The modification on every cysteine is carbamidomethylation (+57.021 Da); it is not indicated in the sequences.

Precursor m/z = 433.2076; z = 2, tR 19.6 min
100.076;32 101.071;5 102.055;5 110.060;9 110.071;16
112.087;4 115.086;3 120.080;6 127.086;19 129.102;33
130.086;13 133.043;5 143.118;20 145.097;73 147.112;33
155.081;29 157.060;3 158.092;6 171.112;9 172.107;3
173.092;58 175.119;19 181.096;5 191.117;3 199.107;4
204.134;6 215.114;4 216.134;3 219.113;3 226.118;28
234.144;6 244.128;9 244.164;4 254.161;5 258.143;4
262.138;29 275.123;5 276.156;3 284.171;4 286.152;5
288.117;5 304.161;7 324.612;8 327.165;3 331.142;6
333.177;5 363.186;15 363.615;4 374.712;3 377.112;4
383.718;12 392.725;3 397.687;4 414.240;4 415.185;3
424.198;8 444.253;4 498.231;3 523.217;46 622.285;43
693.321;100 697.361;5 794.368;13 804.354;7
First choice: ATAVCSEK, probability 99%
Elemental formula: C34H60N10O14S
Calculated mass: 864.4011 Da
Organism: Homo sapiens
Precursor neutral mass: 864.401 Da
Residues whose order the peaks leave open: none
Labelled peaks: y1 at 147.112, y2 at 276.156, y3 at 363.186, y4 at 523.217, y5 at 622.285, y6 at 693.321, y7 at 794.368, y7 2+ at 397.687, b2 at 173.092, b3 at 244.128, y1-H2O at 129.102, y1-NH3 at 130.086, y2-H2O at 258.143, b2-H2O at 155.081, b3-H2O at 226.118, a2 at 145.097, a3 at 216.134, prec-H2O 2+ at 424.198, int. AV-CO at 143.118, int. AV at 171.112, int. AVC at 331.142, int. CSE at 377.112, immonium E at 102.055, immonium C(cam) at 133.043

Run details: Species: Homo sapiens. The sample: material: primary fallopian tube epithelial cells. The enzyme used for digestion was trypsin. Tandem mass spectra were obtained by HCD.